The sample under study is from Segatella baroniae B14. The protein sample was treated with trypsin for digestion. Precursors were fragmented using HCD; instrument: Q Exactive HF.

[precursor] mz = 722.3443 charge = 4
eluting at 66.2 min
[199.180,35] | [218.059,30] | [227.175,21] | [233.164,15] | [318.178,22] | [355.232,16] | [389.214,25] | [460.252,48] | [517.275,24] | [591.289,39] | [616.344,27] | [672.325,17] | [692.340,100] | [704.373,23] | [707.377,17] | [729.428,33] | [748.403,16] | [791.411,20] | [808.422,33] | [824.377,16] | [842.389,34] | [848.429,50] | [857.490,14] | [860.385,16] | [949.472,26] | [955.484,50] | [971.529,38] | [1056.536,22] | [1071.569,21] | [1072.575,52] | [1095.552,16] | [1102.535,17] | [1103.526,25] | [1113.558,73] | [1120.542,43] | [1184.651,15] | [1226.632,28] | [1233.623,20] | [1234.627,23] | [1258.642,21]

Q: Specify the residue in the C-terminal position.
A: Lysine, symbol K.

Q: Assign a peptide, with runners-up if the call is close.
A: IIQSDDTSLSGNYMQIGNTGVTMAANGK
ID confidence: high

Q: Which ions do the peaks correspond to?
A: 199.180 [a2] | 227.175 [b2] | 318.178 [y3] | 355.232 [b3] | 389.214 [y4] | 460.252 [y5] | 591.289 [y6] | 672.325 [b6] | 692.340 [y7] | 791.411 [y8] | 842.389 [b8-H2O] | 848.429 [y9] | 949.472 [y10] | 955.484 [b9-H2O] | 1102.535 [y12-H2O] | 1103.526 [y12-NH3] | 1120.542 [y12] | 1233.623 [y13] | 1234.627 [y13 iso1]

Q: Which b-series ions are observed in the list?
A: b2, b3 and b6.

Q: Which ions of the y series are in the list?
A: y3, y4, y5, y6, y7, y8, y9, y10, y12 and y13.

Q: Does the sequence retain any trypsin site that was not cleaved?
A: Count: 0.

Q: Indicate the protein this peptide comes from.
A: Putative lipoprotein (PBR_0365, D8DY16), residues 246 to 273.